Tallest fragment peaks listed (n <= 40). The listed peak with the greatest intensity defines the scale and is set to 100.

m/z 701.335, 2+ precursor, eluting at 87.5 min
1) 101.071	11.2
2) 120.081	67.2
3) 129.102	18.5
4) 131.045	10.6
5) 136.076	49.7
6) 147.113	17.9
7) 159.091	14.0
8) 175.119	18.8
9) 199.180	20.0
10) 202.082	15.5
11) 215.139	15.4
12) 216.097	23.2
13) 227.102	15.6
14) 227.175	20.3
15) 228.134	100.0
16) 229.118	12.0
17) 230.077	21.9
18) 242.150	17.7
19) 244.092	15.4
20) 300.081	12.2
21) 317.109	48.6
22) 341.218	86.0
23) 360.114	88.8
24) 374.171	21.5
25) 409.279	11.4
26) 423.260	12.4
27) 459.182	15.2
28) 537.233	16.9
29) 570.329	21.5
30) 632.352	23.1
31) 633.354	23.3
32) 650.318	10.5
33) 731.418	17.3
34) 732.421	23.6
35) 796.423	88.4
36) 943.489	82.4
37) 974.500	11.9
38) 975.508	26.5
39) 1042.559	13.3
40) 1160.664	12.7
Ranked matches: {"(+43.01)-SNDVFPEFYLK": 0.99}
Molecular formula: C66H92N14O20 | Matched intensity: 51% | From protein: Collagen alpha-3(VI) chain (COL6A3, P12111) | Organism: Homo sapiens | Order not shown by the fragments: N2-D3, P6-E7, Y9-L10
Labelled peaks: {"immonium F": 120.081, "y1-18": 129.102, "b1": 131.045, "immonium Y": 136.076, "y1": 147.113, "int ND-28": 202.082, "int PE": 227.102, "int ND": 230.077, "b3": 360.114, "int FPE": 374.171, "y3": 423.260, "b4": 459.182, "int PEFY": 537.233, "y4": 570.329, "int PEFYL": 650.318, "y6": 796.423, "y7": 943.489, "y8": 1042.559}

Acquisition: Biological source: Homo sapiens. Conditions of this sample: material: lung tissue; clinical group: lung adenocarcinoma tumor; method: nanoLC-MS/MS, Q Exactive Plus, data-dependent, label-free. The peptide ions were fragmented by HCD.